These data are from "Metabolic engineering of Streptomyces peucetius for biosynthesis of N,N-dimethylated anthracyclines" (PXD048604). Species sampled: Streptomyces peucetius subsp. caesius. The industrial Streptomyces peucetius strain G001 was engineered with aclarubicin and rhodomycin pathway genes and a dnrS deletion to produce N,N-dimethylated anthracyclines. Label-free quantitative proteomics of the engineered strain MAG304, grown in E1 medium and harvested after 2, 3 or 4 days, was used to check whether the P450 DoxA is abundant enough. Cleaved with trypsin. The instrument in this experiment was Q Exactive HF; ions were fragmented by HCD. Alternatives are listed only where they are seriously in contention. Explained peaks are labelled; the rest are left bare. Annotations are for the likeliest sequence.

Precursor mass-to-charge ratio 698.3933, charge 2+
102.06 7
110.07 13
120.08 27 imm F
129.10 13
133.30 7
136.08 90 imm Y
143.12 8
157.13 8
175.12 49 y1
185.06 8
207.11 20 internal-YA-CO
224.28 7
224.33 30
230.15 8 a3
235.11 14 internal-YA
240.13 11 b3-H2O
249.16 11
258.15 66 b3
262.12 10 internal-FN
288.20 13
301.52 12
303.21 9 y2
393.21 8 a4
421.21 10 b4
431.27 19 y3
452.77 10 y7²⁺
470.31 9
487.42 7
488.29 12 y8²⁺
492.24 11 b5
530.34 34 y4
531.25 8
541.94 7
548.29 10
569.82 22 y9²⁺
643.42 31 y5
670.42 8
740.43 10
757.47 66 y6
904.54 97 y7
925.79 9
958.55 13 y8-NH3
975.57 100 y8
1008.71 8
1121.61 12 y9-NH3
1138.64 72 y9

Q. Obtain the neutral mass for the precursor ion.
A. Computed: 1394.772 Da. Method: (m/z − 1.00728) × 2.

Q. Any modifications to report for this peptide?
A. No, there is none to report.

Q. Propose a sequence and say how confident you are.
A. SGIYAFNLVQKR (99%)

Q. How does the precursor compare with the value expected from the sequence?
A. Error +3.6 ppm vs. calculated m/z 698.3908.

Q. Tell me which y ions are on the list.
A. y1, y2, y3, y4, y5, y6, y7, y8 and y9.

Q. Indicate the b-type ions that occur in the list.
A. b3, b4 and b5.

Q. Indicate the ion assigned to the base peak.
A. The peak at m/z 975.57 is y8: the last 8 residues (AFNLVQKR), charge 1+.